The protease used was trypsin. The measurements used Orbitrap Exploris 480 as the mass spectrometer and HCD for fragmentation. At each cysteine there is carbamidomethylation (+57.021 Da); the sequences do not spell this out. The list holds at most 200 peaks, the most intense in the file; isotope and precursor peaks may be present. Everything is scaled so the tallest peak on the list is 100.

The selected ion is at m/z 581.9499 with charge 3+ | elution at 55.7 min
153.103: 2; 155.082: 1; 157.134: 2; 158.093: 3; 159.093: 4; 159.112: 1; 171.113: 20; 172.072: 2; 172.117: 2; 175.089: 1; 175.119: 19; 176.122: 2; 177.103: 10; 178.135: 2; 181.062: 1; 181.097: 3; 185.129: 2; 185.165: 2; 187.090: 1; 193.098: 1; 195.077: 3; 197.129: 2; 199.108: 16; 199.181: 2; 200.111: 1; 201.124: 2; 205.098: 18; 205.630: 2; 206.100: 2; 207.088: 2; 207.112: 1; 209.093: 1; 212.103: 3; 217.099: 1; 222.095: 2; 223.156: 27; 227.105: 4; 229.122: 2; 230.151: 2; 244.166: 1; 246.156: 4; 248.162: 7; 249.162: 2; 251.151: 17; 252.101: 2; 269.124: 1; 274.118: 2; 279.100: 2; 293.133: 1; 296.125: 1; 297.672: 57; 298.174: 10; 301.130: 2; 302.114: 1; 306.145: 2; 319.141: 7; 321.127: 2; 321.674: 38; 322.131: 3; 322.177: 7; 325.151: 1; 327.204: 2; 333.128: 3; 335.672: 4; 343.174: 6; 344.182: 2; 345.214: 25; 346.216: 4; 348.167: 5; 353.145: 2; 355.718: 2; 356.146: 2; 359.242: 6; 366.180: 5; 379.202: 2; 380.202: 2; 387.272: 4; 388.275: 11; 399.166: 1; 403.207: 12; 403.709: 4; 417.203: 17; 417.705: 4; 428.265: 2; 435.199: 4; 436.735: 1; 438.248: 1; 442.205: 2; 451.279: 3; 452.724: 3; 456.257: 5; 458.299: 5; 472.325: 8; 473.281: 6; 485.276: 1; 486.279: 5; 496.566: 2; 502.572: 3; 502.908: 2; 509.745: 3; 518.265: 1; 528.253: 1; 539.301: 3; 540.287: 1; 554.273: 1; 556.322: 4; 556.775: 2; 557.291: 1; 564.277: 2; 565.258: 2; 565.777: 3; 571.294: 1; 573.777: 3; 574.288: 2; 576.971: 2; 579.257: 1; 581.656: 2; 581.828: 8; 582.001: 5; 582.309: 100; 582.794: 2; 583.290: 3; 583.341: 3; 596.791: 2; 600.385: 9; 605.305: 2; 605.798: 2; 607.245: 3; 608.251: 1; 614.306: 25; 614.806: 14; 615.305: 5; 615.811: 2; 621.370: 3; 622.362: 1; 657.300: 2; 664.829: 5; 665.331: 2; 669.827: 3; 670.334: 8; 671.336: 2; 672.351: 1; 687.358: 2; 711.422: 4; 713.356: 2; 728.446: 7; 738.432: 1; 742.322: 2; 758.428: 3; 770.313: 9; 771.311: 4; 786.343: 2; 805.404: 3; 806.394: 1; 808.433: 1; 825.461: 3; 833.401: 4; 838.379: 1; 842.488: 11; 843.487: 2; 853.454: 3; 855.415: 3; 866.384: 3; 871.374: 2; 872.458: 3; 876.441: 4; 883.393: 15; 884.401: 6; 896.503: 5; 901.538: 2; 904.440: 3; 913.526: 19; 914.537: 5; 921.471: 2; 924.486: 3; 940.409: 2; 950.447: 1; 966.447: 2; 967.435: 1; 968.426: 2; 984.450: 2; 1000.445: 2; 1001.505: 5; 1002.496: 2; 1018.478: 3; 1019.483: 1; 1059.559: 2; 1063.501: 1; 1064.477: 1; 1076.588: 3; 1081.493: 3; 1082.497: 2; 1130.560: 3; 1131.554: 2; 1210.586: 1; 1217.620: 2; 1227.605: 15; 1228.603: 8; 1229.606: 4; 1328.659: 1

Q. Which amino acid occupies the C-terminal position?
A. Lysine, K.

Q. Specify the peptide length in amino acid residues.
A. 15 residues in total.

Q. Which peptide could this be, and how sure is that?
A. FGNPTPEENHYLPTK
P(correct): 99%

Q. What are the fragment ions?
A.
248.162	y(2)
345.214	y(3)
458.299	y(4)
758.428	y(6)
872.458	y(7)
436.735	y(7)^2+
1001.505	y(8)
1130.560	y(9)
565.777	y(9)^2+
1227.605	y(10)
614.306	y(10)^2+
1328.659	y(11)
664.829	y(11)^2+
713.356	y(12)^2+
205.098	b(2)
319.141	b(3)
230.151	y(2)-H2O
327.204	y(3)-H2O
556.775	y(9)-H2O^2+
1210.586	y(10)-NH3
605.305	y(10)-H2O^2+
605.798	y(10)-NH3^2+
187.090	b(2)-H2O
301.130	b(3)-H2O
302.114	b(3)-NH3
399.166	b(4)-NH3
177.103	a(2)
269.124	internal-GNP
356.146	internal-PEE
607.245	internal-PEENH
770.313	internal-PEENHY
206.100	b(2) iso1
249.162	y(2) iso1
346.216	y(3) iso1
608.251	internal-PEENH iso1
614.806	y(10)^2+ iso1
615.305	y(10)^2+ iso2
615.811	y(10)^2+ iso3
665.331	y(11)^2+ iso1
771.311	internal-PEENHY iso1
1131.554	y(9) iso1
1228.603	y(10) iso1
1229.606	y(10) iso2